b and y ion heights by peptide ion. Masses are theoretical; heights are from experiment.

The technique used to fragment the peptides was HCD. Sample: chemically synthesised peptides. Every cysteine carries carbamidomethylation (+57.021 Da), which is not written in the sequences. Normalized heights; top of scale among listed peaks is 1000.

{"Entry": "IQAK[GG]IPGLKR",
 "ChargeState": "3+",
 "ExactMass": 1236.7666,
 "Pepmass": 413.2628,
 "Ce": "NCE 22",
 "ms2": {"683.46": [60, "y6"], "668.41": [30, "b5"], "570.37": [270, "y5"], "562.85": [290, "y9(2+)"], "555.32": [60, "b4"], "498.82": [1000, "y8(2+)"], "473.32": [30, "y4"], "463.30": [80, "y7(2+)"], "342.23": [20, "y6(2+)"], "334.71": [20, "b5(2+)"], "313.19": [20, "b3"], "285.69": [150, "y5(2+)"], "242.15": [180, "b2"], "175.12": [20, "y1"]}}

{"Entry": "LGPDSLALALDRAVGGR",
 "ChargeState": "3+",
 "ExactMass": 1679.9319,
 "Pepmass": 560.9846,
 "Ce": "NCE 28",
 "ms2": {"784.43": [1000, "y16(2+)"], "755.92": [510, "y15(2+)"], "707.39": [571, "y14(2+)"], "649.88": [694, "y13(2+)"], "606.36": [347, "y12(2+)"], "549.82": [674, "y11(2+)"], "514.30": [265, "y10(2+)"], "470.22": [41, "b5"], "457.76": [143, "y9(2+)"], "422.24": [41, "y8(2+)"], "383.19": [41, "b4"], "308.19": [41, "y6(2+)"], "171.11": [102, "b2"]}}

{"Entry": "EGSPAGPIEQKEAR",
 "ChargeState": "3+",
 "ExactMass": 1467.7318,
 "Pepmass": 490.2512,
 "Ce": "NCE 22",
 "ms2": {"670.35": [36, "y13(2+)"], "641.84": [60, "y12(2+)"], "598.33": [590, "y11(2+)"], "549.80": [337, "y10(2+)"], "514.28": [1000, "y9(2+)"], "485.77": [241, "y8(2+)"], "380.70": [24, "y6(2+)"], "316.18": [24, "y5(2+)"], "274.10": [48, "b3"], "246.16": [24, "y2"], "187.07": [24, "b2"]}}

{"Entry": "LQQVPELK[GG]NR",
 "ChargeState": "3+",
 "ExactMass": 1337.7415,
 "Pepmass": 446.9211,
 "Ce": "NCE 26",
 "ms2": {"969.55": [20, "y7"], "870.48": [450, "y6"], "808.46": [10, "b7"], "773.43": [100, "y5"], "695.37": [100, "b6"], "644.38": [280, "y4"], "613.34": [50, "y9(2+)"], "566.33": [30, "b5"], "549.31": [50, "y8(2+)"], "531.30": [430, "y3"], "485.28": [100, "y7(2+)"], "469.28": [310, "b4"], "435.74": [1000, "y6(2+)"], "370.21": [270, "b3"], "322.70": [110, "y4(2+)"], "289.16": [220, "y2"], "266.15": [40, "y3(2+)"], "242.15": [280, "b2"], "175.12": [30, "y1"]}}

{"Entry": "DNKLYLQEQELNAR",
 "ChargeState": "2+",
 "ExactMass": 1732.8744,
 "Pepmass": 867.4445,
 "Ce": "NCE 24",
 "ms2": {"1376.72": [167, "y11"], "1263.63": [500, "y10"], "1100.57": [500, "y9"], "987.49": [333, "y8"], "859.43": [1000, "y7"], "809.93": [500, "y13(2+)"], "752.91": [167, "y12(2+)"], "747.40": [167, "b6"], "471.26": [333, "b4"], "358.17": [167, "b3"]}}

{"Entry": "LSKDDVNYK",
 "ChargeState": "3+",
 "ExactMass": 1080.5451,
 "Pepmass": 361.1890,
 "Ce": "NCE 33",
 "ms2": {"881.44": [30, "y7"], "753.34": [1000, "y6"], "658.34": [10, "b6"], "638.31": [260, "y5"], "559.27": [150, "b5"], "523.29": [340, "y4"], "484.74": [160, "y8(2+)"], "444.25": [60, "b4"], "441.22": [190, "y7(2+)"], "424.22": [630, "y3"], "310.18": [850, "y2"], "280.14": [30, "b5(2+)"], "201.12": [40, "b2"], "147.11": [600, "y1"]}}